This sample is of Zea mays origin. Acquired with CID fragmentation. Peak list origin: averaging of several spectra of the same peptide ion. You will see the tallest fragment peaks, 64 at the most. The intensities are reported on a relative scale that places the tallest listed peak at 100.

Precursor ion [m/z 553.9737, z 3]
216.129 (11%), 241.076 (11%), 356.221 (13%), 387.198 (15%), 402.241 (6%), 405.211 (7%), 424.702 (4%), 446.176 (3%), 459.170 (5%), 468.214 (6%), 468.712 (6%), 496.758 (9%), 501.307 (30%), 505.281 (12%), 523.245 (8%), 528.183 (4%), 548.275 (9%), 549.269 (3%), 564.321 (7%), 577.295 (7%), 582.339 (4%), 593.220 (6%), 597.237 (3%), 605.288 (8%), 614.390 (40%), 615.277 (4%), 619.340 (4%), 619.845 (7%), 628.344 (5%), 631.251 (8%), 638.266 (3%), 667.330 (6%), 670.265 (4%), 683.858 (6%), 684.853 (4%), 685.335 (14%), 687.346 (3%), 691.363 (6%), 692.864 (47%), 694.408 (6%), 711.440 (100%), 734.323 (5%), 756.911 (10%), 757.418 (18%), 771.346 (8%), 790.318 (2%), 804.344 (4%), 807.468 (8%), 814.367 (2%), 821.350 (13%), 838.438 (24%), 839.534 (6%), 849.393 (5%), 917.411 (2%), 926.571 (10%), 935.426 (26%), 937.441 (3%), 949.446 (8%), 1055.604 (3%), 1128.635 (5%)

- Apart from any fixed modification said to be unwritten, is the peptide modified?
  No.

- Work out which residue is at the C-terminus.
  R, arginine.

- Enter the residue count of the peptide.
  Residues: 14.

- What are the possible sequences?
  #1 FKEEAESKPIVQVR | 0.99

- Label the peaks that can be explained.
  711.440,y6
692.864,y12^2
614.390,y5
501.307,y4
757.418,y13^2 13C
387.198,b3-18
685.335,b12-17^2
356.221,y6^2
821.350,b7
216.129,int(SK)
926.571,y8
756.911,y13^2
949.446,b8
605.288,b5
577.295,a5
405.211,b3
683.858,y12-18^2
694.408,y6-17
839.534,y7
402.241,y3
628.344,y11^2
459.170,int(EEAE)
734.323,b6
684.853,b12-18^2
619.340,y11-18^2
1055.604,y9

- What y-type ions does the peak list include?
  y3, y4, y5, y6, y7, y8, y9, y11, y12 and y13.

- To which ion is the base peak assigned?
  m/z: 711.440 | Ion: y6 | Description: the last 6 residues (PIVQVR), charge 1+